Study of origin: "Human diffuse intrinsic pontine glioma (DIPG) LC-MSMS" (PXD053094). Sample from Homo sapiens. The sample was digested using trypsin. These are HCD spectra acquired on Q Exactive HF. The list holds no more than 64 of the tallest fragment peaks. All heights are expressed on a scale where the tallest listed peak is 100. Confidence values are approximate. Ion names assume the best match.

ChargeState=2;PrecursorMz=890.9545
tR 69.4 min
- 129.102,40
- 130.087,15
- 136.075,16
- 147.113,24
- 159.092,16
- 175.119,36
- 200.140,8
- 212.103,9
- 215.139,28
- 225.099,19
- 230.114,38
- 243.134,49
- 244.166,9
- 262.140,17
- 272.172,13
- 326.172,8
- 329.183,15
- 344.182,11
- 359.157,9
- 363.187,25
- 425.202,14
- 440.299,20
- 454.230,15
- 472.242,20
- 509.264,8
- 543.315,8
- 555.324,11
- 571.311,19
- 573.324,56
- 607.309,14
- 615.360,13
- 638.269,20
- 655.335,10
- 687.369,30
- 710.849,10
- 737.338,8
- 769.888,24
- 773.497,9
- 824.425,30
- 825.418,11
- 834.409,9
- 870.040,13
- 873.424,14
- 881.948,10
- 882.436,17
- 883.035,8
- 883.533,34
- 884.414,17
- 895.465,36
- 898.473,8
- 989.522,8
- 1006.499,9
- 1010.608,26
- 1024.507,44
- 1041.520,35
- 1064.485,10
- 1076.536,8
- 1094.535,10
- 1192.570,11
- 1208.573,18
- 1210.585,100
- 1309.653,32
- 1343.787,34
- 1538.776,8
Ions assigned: 1210.59 [y10+], 573.32 [y5+], 243.13 [b2+], 1024.51 [y9+], 129.10 [y1-H2O+], 230.11 [internal-TQ], 895.47 [y8+], 1309.65 [y11+], 824.43 [y7+], 687.37 [y6+], 215.14 [a2+], 363.19 [y3+], 147.11 [y1+], 769.89 [y13++], 472.24 [b4+], 571.31 [b5+], 1208.57 [b10+], 262.14 [y2+], 882.44 [p-NH3++], 159.09 [imm. W], 454.23 [b4-H2O+], 130.09 [y1-NH3+], 329.18 [internal-TQV], 1192.57 [y10-H2O+], 344.18 [b3+], 881.95 [p-H2O++], 710.85 [y12-NH3++], 1094.54 [b9+], 655.34 [y11++], 1006.50 [y9-H2O+], 834.41 [y14++], 359.16 [internal-ETQ], 212.10 [internal-NP], 326.17 [b3-H2O+], 543.32 [a5+], 1538.78 [y13+]
Best match: LETQVWEAHNPLTDK [99%]
Calculated monoisotopic mass: 1779.8792 Da
Error: +8.6 ppm
Matched intensity: 65%
Bonds covered: 13 of 14
Protein: Metastasis-associated protein MTA1 (MTA1, Q13330)
Position in protein: 194-208
Organism: Homo sapiens
Order not shown by the fragments: P11-L12